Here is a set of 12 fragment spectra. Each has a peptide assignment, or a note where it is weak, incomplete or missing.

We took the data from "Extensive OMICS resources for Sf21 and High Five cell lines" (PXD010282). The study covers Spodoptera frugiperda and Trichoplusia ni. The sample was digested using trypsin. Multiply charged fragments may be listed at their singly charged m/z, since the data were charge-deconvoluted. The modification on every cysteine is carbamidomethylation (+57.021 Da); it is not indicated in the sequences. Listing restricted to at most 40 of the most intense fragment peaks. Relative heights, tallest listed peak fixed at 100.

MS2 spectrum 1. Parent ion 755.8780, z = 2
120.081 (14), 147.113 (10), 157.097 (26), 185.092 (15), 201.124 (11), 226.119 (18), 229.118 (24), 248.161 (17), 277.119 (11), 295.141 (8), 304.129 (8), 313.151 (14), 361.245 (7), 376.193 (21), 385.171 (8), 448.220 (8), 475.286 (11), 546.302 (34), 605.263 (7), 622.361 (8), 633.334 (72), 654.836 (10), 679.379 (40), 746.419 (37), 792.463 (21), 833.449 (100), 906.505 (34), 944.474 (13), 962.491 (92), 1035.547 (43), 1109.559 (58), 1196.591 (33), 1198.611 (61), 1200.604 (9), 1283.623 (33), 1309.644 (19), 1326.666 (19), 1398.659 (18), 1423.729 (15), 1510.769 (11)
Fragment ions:
m/z 120.081: immonium F
m/z 147.113: y1
m/z 157.097: a2
m/z 185.092: b2
m/z 248.161: y2
m/z 295.141: b3-18
m/z 313.151: b3
m/z 361.245: y3
m/z 475.286: y4
m/z 605.263: b5
m/z 622.361: y5
m/z 654.836: y11-18^2
m/z 679.379: y6
m/z 792.463: y7
m/z 906.505: y8
m/z 1035.547: y9
m/z 1198.611: y10
m/z 1309.644: y11-17
m/z 1326.666: y11
m/z 1423.729: y12
Candidates: {"SPQYENLGFNLTK": 0.99}

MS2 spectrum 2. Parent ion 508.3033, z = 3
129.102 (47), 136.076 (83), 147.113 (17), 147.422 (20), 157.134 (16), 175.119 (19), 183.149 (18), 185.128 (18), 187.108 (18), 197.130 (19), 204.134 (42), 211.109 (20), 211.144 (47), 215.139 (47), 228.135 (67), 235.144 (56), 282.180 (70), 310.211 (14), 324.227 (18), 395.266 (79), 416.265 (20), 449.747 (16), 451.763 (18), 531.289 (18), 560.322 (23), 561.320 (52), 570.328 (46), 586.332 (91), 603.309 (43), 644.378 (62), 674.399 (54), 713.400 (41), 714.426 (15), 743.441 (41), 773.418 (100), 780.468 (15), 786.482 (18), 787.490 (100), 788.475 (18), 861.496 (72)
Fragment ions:
m/z 175.119: y1
m/z 416.265: y3
m/z 531.289: y4
m/z 570.328: b6
m/z 644.378: y5
m/z 743.441: y6
m/z 780.468: b8
Candidates: {"AGKIEAPLVLDQLR": 0.90}

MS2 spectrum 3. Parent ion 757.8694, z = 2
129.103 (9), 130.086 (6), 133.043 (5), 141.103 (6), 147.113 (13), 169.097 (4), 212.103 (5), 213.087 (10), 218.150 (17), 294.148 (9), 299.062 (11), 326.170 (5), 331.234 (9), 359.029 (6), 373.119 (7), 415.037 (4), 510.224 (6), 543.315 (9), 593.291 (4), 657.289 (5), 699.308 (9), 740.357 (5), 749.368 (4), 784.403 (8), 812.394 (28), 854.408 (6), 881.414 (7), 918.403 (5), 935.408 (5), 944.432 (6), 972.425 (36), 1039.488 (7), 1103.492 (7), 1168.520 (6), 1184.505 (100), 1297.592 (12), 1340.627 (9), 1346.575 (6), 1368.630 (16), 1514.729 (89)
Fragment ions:
m/z 129.103: y1-18
m/z 130.086: y1-17
m/z 133.043: immonium C(cam)
m/z 147.113: y1
m/z 213.087: PD internal
m/z 218.150: y2
m/z 326.170: PDI internal
m/z 331.234: y3
m/z 373.119: CPD internal
m/z 543.315: y5
m/z 699.308: b5
m/z 784.403: a6
m/z 812.394: b6
m/z 944.432: a7
m/z 972.425: b7
m/z 1184.505: b9
m/z 1297.592: b10
m/z 1340.627: a11
m/z 1368.630: b11
m/z 1514.729: p
Candidates: {"ERYSYICPDIAK": 0.98}

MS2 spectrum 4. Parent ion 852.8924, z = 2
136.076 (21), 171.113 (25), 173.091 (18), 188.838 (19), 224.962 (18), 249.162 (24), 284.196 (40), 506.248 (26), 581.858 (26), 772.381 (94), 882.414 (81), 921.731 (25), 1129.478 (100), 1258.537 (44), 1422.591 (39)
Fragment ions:
m/z 136.076: immonium Y
m/z 171.113: b2
m/z 284.196: b3
m/z 882.414: y7
m/z 1129.478: y9
Candidates: {"GILYESCVNYCQAK": 0.90}

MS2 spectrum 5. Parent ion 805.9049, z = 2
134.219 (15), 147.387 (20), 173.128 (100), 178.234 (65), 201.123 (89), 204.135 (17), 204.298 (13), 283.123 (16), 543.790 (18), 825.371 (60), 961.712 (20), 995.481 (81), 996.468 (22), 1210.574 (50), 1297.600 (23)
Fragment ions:
m/z 173.128: a2
m/z 201.123: b2
m/z 204.135: y2
m/z 825.371: y7
m/z 995.481: y9
m/z 1210.574: y11
m/z 1297.600: y12
Candidates: {"SILSSQGITQDNYGK": 0.50, "SIISSQGITQDNYGK": 0.35}
These differ only by I and L, which have the same mass.

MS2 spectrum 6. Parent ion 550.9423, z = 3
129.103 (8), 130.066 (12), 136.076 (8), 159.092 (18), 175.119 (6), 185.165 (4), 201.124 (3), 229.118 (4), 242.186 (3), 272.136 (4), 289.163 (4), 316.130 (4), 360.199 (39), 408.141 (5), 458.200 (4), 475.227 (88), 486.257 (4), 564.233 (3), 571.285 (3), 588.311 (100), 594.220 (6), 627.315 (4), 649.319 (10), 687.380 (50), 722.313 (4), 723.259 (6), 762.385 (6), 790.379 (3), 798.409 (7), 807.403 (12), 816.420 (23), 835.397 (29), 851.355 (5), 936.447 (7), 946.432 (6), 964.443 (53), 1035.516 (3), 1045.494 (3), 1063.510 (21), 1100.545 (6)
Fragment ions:
m/z 136.076: immonium Y
m/z 159.092: immonium W
m/z 175.119: y1
m/z 201.124: EV-28 internal
m/z 229.118: EV internal
m/z 242.186: b2
m/z 272.136: y2-17
m/z 289.163: y2
m/z 316.130: WE internal
m/z 360.199: y3
m/z 408.141: EDY internal
m/z 458.200: y4-17
m/z 475.227: y4
m/z 486.257: b4
m/z 571.285: y5-17
m/z 588.311: y5
m/z 594.220: EDYW internal
m/z 649.319: b5
m/z 687.380: y6
m/z 798.409: y7-18
m/z 807.403: a6
m/z 816.420: y7
m/z 835.397: b6
m/z 936.447: a7
m/z 946.432: b7-18
m/z 964.443: b7
m/z 1035.516: a8
m/z 1045.494: b8-18
m/z 1063.510: b8
Candidates: {"LKEDYWEVLDANR": 0.98}

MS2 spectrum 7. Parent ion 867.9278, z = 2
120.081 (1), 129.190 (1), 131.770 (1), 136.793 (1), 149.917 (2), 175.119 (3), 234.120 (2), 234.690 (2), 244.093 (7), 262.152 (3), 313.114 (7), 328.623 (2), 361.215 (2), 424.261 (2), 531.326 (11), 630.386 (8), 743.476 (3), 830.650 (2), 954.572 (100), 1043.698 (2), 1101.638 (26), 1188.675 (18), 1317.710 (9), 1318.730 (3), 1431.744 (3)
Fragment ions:
m/z 120.081: immonium F
m/z 175.119: y1
m/z 244.093: NE internal
m/z 262.152: y2
m/z 361.215: y3
m/z 531.326: y5
m/z 630.386: y6
m/z 743.476: y7
m/z 954.572: y9
m/z 1101.638: y10
m/z 1188.675: y11
m/z 1317.710: y12
m/z 1431.744: y13
Candidates: {"DGMNESFPNLVGLVSR": 0.99}

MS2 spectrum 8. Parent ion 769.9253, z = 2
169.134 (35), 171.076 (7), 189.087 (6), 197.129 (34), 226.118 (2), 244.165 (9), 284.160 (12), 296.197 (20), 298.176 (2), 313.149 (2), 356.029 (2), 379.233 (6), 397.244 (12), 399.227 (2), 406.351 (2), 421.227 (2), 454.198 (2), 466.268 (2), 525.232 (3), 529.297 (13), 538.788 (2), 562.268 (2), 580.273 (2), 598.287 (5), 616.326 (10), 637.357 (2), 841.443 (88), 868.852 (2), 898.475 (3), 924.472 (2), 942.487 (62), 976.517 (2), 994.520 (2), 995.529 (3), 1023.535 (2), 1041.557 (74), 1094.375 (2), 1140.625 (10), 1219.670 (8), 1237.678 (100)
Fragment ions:
m/z 169.134: PV-28 internal
m/z 171.076: b2-18
m/z 189.087: b2
m/z 197.129: PV internal
m/z 226.118: PQ internal
m/z 244.165: y2
m/z 284.160: b3-18
m/z 296.197: PVV internal
m/z 298.176: VTP internal
m/z 313.149: PQS internal
m/z 397.244: PVVT internal
m/z 399.227: b4
m/z 421.227: y8^2
m/z 529.297: y5
m/z 598.287: PQSPST internal
m/z 616.326: y6
m/z 841.443: y8
m/z 924.472: y9-18
m/z 942.487: y9
m/z 1023.535: y10-18
m/z 1041.557: y10
m/z 1140.625: y11
m/z 1219.670: y12-18
m/z 1237.678: y12
Candidates: {"STIPVVTPQSPSTPK": 0.99}

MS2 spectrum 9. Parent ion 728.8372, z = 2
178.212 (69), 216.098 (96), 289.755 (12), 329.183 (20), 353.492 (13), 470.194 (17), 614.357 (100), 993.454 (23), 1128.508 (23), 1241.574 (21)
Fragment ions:
m/z 216.098: b2
m/z 329.183: b3
m/z 993.454: y9-64
m/z 1128.508: y10
m/z 1241.574: y11
Candidates: {"SQLASEM(ox)M(ox)SAELK": 0.60}

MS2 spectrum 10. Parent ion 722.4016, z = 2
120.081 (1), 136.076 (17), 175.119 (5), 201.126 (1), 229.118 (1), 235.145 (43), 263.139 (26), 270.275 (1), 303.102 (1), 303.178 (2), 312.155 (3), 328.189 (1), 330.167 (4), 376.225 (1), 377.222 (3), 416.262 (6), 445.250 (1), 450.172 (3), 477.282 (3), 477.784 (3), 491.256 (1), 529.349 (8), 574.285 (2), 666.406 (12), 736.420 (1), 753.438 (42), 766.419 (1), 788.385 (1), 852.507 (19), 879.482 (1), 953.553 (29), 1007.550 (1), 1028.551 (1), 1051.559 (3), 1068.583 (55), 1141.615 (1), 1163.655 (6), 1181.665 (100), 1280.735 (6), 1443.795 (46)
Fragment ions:
m/z 136.076: immonium Y
m/z 175.119: y1
m/z 201.126: TV internal
m/z 229.118: LD internal
m/z 235.145: a2
m/z 263.139: b2
m/z 303.178: y2
m/z 312.155: LDT-18 internal
m/z 328.189: VLD internal
m/z 330.167: LDT internal
m/z 376.225: b3
m/z 377.222: y6^2
m/z 416.262: y3
m/z 477.282: y8^2
m/z 477.784: y8^2+i
m/z 491.256: b4
m/z 529.349: y4
m/z 574.285: b5-18
m/z 666.406: y5
m/z 753.438: y6
m/z 852.507: y7
m/z 953.553: y8
m/z 1028.551: b9
m/z 1051.559: y9-17
m/z 1068.583: y9
m/z 1141.615: b10
m/z 1163.655: y10-18
m/z 1181.665: y10
m/z 1280.735: y11
m/z 1443.795: p
Candidates: {"YVLDTVSHLLQR": 0.99}

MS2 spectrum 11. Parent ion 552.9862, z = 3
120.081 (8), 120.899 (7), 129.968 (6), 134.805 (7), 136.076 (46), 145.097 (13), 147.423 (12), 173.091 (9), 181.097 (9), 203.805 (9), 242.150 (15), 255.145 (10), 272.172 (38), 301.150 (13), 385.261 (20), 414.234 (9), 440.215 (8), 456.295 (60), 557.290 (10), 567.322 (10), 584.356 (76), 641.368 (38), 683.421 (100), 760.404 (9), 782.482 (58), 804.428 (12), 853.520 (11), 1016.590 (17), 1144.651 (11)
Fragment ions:
m/z 136.076: immonium Y
m/z 145.097: a2
m/z 173.091: b2
m/z 242.150: GAI internal
m/z 255.145: y2-17
m/z 272.172: y2
m/z 301.150: b4
m/z 385.261: y3
m/z 414.234: b5
m/z 456.295: y4
m/z 567.322: y5-17
m/z 584.356: y5
m/z 641.368: b7
m/z 683.421: y6
m/z 782.482: y7
m/z 804.428: b8
m/z 853.520: y8
m/z 1016.590: y9
m/z 1144.651: y10
Candidates: {"TAGAIVQYAVVQALPR": 0.99}

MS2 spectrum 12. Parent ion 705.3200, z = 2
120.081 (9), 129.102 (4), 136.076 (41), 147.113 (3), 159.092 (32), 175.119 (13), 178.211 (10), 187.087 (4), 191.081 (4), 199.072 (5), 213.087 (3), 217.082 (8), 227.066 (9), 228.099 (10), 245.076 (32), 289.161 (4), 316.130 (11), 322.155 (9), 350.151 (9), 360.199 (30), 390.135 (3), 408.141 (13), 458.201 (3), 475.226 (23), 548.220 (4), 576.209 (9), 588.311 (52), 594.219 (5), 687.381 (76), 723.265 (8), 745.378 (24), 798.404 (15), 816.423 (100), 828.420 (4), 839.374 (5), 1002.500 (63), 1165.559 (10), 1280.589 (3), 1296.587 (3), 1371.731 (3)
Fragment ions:
m/z 136.076: immonium Y
m/z 159.092: immonium W
m/z 175.119: y1
m/z 217.082: a2
m/z 227.066: b2-18
m/z 245.076: b2
m/z 289.161: y2
m/z 316.130: WE internal
m/z 322.155: YW-28 internal
m/z 350.151: YW internal
m/z 360.199: y3
m/z 390.135: b3-18
m/z 408.141: b3
m/z 458.201: y4-17
m/z 475.226: y4
m/z 576.209: b4-18
m/z 588.311: y5
m/z 594.219: b4
m/z 687.381: y6
m/z 723.265: b5
m/z 798.404: y7-18
m/z 816.423: y7
m/z 1002.500: y8
m/z 1165.559: y9
m/z 1280.589: y10
Candidates: {"EDYWEVLDANR": 0.99}